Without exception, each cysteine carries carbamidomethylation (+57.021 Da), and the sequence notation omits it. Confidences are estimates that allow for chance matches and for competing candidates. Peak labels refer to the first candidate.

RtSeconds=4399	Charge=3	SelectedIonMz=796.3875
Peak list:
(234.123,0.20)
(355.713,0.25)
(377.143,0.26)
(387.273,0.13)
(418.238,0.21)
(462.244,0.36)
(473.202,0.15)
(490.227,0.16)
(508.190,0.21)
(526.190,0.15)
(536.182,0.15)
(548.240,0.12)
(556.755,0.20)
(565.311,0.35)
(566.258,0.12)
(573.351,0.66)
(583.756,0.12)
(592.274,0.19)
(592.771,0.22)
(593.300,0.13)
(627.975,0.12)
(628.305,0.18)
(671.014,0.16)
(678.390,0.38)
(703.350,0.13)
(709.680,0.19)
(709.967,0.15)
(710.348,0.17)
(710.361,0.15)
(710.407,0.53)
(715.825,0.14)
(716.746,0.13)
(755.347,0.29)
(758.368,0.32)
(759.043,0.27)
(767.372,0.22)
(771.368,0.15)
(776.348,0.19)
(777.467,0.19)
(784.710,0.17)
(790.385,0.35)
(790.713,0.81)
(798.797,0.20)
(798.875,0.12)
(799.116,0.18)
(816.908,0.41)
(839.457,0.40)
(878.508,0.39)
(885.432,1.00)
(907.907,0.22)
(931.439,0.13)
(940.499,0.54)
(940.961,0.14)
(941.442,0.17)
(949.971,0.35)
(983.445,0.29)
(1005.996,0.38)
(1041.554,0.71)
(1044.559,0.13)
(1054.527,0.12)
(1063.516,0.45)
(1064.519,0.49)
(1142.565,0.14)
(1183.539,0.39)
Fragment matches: 387.273 -> y3 | 573.351 -> y4 | 710.407 -> y5 | 355.713 -> y5 2+ | 839.457 -> y6 | 940.499 -> y7 | 1041.554 -> y8 | 767.372 -> y12 2+ | 816.908 -> y13 2+ | 885.432 -> y14 2+ | 1005.996 -> y16 2+ | 1063.516 -> y17 2+ | 377.143 -> b3 | 490.227 -> b4 | 755.347 -> b6 | 983.445 -> b8 | 556.755 -> b9 2+ | 1183.539 -> b10 | 592.274 -> b10 2+ | 907.907 -> b15 2+ | 462.244 -> y7-NH3 2+ | 758.368 -> y12-H2O 2+ | 940.961 -> y15-NH3 2+ | 1054.527 -> y17-H2O 2+ | 473.202 -> b4-NH3 | 548.240 -> b9-NH3 2+ | 583.756 -> b10-NH3 2+ | 715.825 -> b12-NH3 2+ | 234.123 -> a2 | 790.385 -> precursor-H2O 3+ | 790.713 -> precursor-NH3 3+ | 592.771 -> b10 2+ isotope
Suggested sequence: NFDLQHVEEAYTTEHWIVR
Match confidence: 99%
Mods: none; Molecular formula: C108H155N29O33; Residues the ladder does not order: N1-F2, I17-R19

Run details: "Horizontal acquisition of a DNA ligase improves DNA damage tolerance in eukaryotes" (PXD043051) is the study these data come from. This one is from Adineta vaga. Sample details: material: whole animal soluble protein extract. The sample was digested using trypsin. These spectra were measured on timsTOF Pro.